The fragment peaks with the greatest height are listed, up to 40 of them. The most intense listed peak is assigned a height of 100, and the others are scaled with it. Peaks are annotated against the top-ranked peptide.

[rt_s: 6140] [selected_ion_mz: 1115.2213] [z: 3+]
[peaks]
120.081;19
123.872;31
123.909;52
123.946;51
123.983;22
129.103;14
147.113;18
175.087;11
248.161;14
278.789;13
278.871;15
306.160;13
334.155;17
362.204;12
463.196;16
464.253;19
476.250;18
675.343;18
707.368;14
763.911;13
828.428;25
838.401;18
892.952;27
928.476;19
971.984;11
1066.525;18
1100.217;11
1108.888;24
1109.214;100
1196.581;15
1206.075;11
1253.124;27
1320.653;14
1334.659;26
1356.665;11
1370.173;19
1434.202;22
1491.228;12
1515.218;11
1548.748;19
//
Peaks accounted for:
ion	m/z
p-H2O+++	1109.214
immonium F	120.081
b7	928.476
b28++	1548.748
y4	476.250
y1	147.113
b19++	1066.525
y7	838.401
y6	675.343
y2	248.161
y1-H2O	129.103
y3	362.204
Best candidate: [Carbamyl]-MNVRRVESISAQLEEASSTGGFLYAQNNTK - unlikely

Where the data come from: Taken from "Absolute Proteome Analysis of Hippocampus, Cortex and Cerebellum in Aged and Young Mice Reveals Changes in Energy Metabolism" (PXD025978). The sample comes from Mus musculus. Recorded for this sample: strain: C57BL/10J; extract: SDS lysate, MED FASP LysC and trypsin digest. Protease for the digest: trypsin. Instrument and fragmentation method: Q Exactive HF, HCD.